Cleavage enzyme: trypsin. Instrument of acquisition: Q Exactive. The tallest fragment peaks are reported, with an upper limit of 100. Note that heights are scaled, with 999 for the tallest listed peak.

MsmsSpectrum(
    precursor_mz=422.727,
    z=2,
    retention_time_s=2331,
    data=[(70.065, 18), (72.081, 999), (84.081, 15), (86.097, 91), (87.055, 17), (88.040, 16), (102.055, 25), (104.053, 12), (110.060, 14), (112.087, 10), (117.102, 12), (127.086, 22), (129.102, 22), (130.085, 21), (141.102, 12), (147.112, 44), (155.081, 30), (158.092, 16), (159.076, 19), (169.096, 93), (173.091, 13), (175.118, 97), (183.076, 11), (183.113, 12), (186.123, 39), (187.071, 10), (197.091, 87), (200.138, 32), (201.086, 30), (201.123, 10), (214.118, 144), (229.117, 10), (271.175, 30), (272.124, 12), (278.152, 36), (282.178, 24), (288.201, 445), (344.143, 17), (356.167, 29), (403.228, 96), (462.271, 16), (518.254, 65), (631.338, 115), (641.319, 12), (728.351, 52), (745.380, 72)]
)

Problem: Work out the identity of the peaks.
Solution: 175.12 -> y1 +R | 288.20 -> y2 +L | 403.23 -> y3 +D | 518.25 -> y4 +D | 631.34 -> y5 +L | 745.38 -> y6 +N | 214.12 -> b2 +VN | 158.09 -> y1-17 | 271.18 -> y2-17 | 728.35 -> y6-17 | 197.09 -> b2-17 | 186.12 -> a2 | 201.12 -> int. LD-28 | 229.12 -> int. LD | 344.14 -> int. LDD | 72.08 -> immonium V | 86.10 -> immonium L/I | 87.06 -> immonium N | 88.04 -> immonium D | 112.09 -> immonium R-17

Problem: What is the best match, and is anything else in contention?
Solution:
#1 VNLDDLR, probability 0.99

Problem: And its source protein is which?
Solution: Putative helicase (NITMOv2_3787, A0A0K2GGT4), residues 114 to 120.

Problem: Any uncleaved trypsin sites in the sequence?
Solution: Zero.

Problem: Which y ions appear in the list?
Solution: y1, y2, y3, y4, y5 and y6.

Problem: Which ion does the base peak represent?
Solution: Ion: immonium V. m/z: 72.081. Corresponds to the immonium ion of valine.